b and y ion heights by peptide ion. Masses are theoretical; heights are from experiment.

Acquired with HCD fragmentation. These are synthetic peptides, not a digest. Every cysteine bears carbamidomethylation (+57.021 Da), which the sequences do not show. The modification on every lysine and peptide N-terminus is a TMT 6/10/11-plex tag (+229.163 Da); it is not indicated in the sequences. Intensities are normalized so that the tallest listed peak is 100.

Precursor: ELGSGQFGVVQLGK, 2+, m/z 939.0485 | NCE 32
359.213 (89) "b1"
376.276 (47) "y1"
433.297 (100) "y2"
472.297 (54) "b2"
529.318 (31) "b3"
546.381 (62) "y3"
616.350 (31) "b4"
673.372 (22) "b5"
674.440 (73) "y4"
759.946 (5) "y13^2+"
773.508 (63) "y5"
801.430 (59) "b6"
872.577 (13) "y6"
929.598 (51) "y7"
948.499 (34) "b7"
1005.520 (39) "b8"
1076.667 (41) "y8"
1104.589 (58) "b9"
1203.657 (40) "b10"
1261.747 (15) "y10"
1331.716 (29) "b11"
1348.779 (11) "y11"
1405.800 (26) "y12"
1444.800 (15) "b12"
1501.821 (7) "b13"
1518.884 (19) "y13"

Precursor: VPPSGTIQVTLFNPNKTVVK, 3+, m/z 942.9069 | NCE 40
329.239 (100) "b1"
376.276 (67) "y1"
426.291 (5) "b2"
475.344 (23) "y2"
516.863 (4) "y5^2+"
574.413 (16) "y3"
622.411 (45) "y7^2+"
667.398 (7) "b5"
675.460 (21) "y4"
679.432 (18) "y8^2+"
752.966 (11) "y9^2+"
768.445 (32) "b6"
809.508 (9) "y10^2+"
860.032 (19) "y11^2+"
881.529 (25) "b7"
909.566 (9) "y12^2+"
973.596 (9) "y13^2+"
1009.588 (16) "b8"
1032.718 (12) "y5"
1146.761 (7) "y6"
1243.814 (50) "y7"
1249.741 (9) "y19^2+"
1357.857 (11) "y8"
1504.925 (7) "y9"
1618.009 (4) "y10"
1719.057 (5) "y11"

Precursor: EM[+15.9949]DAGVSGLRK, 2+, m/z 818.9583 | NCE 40
359.213 (66) "b1"
376.276 (63) "y1"
473.306 (4) "y7^2+"
506.248 (3) "b2"
508.824 (49) "y8^2+"
532.377 (5) "y2"
566.338 (6) "y9^2+"
621.275 (9) "b3"
645.461 (3) "y3"
702.482 (17) "y4"
789.514 (14) "y5"
888.583 (7) "y6"
945.604 (18) "y7"
1016.641 (100) "y8"
1131.668 (19) "y9"

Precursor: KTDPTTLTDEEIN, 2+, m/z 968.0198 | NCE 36
133.061 (22) "y1"
246.145 (16) "y2"
551.829 (57) "b6^2+"
587.428 (16) "b1"
608.371 (41) "b7^2+"
658.895 (22) "b8^2+"
688.476 (5) "b2"
716.408 (100) "b9^2+"
780.930 (57) "b10^2+"
803.503 (65) "b3"
845.451 (41) "b11^2+"
1001.603 (3) "b5"
1102.651 (3) "b6"
1215.735 (3) "b7"

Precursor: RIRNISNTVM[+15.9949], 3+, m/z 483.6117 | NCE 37
166.053 (100) "y1"
265.122 (7) "y2"
328.232 (4) "b3^2+"
385.253 (9) "b4^2+"
441.795 (2) "b5^2+"
485.311 (11) "b6^2+"
542.333 (79) "b7^2+"
592.857 (43) "b8^2+"
642.391 (6) "b9^2+"

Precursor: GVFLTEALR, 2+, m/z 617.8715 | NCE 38
175.119 (100) "y1"
287.192 (22) "b1"
288.203 (6) "y2"
359.240 (46) "y3"
386.260 (28) "b2"
474.779 (1) "y8^2+"
488.283 (4) "y4"
533.328 (25) "b3"
589.330 (7) "y5"
646.413 (25) "b4"
702.414 (6) "y6"
747.460 (14) "b5"
849.483 (14) "y7"
876.503 (27) "b6"
947.540 (24) "b7"
948.551 (15) "y8"
1060.624 (7) "b8"

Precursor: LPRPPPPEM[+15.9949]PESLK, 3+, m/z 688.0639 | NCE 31
298.708 (4) "b3^2+"
343.254 (87) "b1"
376.276 (46) "y1"
395.760 (6) "b5^2+"
401.747 (38) "y5^2+"
444.287 (27) "b6^2+"
475.265 (6) "y6^2+"
489.360 (18) "y2"
492.813 (5) "b7^2+"
557.335 (79) "b8^2+"
576.392 (48) "y3"
596.408 (19) "b3"
630.852 (73) "b9^2+"
636.839 (12) "y9^2+"
679.379 (6) "b10^2+"
705.434 (14) "y4"
733.892 (22) "y11^2+"
743.900 (24) "b11^2+"
787.416 (19) "b12^2+"
802.487 (88) "y5"
843.958 (5) "b13^2+"
860.469 (100) "y13^2+"
949.523 (5) "y6"
1113.662 (14) "b8"
1175.618 (6) "y8"
1260.697 (6) "b9"

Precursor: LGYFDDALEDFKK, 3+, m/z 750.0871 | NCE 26
343.254 (14) "b1"
367.270 (2) "y2^2+"
376.276 (9) "y1"
400.276 (4) "b2"
440.805 (100) "y3^2+"
498.318 (20) "y4^2+"
562.839 (6) "y5^2+"
563.339 (8) "b3"
619.381 (4) "y6^2+"
654.900 (59) "y7^2+"
710.407 (3) "b4"
712.414 (35) "y8^2+"
733.534 (2) "y2"
769.927 (5) "y9^2+"
825.434 (17) "b5"
843.461 (10) "y10^2+"
880.602 (2) "y3"
924.993 (4) "y11^2+"
936.993 (8) "b12^2+"
940.461 (26) "b6"
953.504 (30) "y12^2+"
995.629 (2) "y4"
1011.498 (4) "b7"
1253.625 (6) "b9"
1368.652 (25) "b10"

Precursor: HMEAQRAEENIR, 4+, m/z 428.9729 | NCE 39
175.119 (30) "y1"
184.118 (27) "b1^2+"
249.638 (3) "b2^2+"
288.203 (7) "y2"
314.160 (10) "b3^2+"
328.175 (2) "b6^3+"
339.181 (2) "y8^3+"
349.678 (4) "b4^2+"
367.229 (100) "b1"
394.868 (1) "b8^3+"
402.246 (11) "y3"
413.708 (2) "b5^2+"
444.238 (4) "y7^2+"
491.758 (1) "b6^2+"
498.270 (8) "b2"
508.268 (8) "y8^2+"
531.289 (8) "y4"
543.786 (35) "y9^2+"
591.798 (2) "b8^2+"
608.307 (26) "y10^2+"
627.312 (2) "b3"
656.319 (3) "b9^2+"
660.331 (4) "y5"
673.828 (7) "y11^2+"
698.349 (1) "b4"
713.341 (2) "b10^2+"
731.368 (8) "y6"

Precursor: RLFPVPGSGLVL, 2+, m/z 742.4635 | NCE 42
132.102 (7) "y1"
231.170 (23) "y2"
344.254 (15) "y3"
386.271 (24) "b1"
470.303 (13) "b6^2+"
498.813 (27) "b7^2+"
499.355 (4) "b2"
542.329 (49) "b8^2+"
570.840 (100) "b9^2+"
627.382 (14) "b10^2+"
642.382 (6) "y7"
646.424 (13) "b3"
676.916 (1) "b11^2+"
743.477 (8) "b4"
842.545 (31) "b5"
996.619 (4) "b7"
1083.651 (4) "b8"
1140.673 (34) "b9"
1253.757 (5) "b10"

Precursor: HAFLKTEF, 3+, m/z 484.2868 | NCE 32
166.086 (32) "y1"
184.118 (6) "b1^2+"
219.637 (17) "b2^2+"
293.171 (33) "b3^2+"
349.713 (10) "b4^2+"
367.229 (43) "b1"
438.266 (84) "b2"
528.342 (100) "b5^2+"
578.866 (23) "b6^2+"
585.335 (83) "b3"
643.387 (31) "b7^2+"
698.419 (8) "b4"
753.434 (36) "y4"
866.518 (23) "y5"

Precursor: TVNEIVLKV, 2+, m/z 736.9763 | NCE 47
331.218 (88) "b1"
430.286 (34) "b2"
475.344 (31) "y2"
544.329 (44) "b3"
588.428 (27) "y3"
673.372 (100) "b4"
687.497 (12) "y4"
786.456 (37) "b5"
800.581 (3) "y5"
885.524 (17) "b6"
998.608 (4) "b7"

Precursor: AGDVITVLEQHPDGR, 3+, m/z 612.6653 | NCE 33
175.119 (26) "y1"
232.140 (94) "y2"
301.207 (8) "b1"
347.167 (28) "y3"
444.220 (100) "y4"
473.256 (49) "b3"
572.324 (69) "b4"
581.279 (23) "y5"
685.408 (46) "b5"
709.338 (17) "y6"
786.456 (55) "b6"
838.380 (45) "y7"
885.524 (40) "b7"
951.464 (33) "y8"
998.608 (10) "b8"
1050.533 (7) "y9"
1151.580 (10) "y10"
1255.710 (8) "b10"

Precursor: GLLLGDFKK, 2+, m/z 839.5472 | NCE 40
287.192 (58) "b1"
376.276 (85) "y1"
400.276 (100) "b2"
513.360 (89) "b3"
626.444 (33) "b4"
733.534 (20) "y2"
798.492 (67) "b6"
880.602 (60) "y3"
1052.651 (56) "y5"
1165.734 (34) "y6"
1278.819 (20) "y7"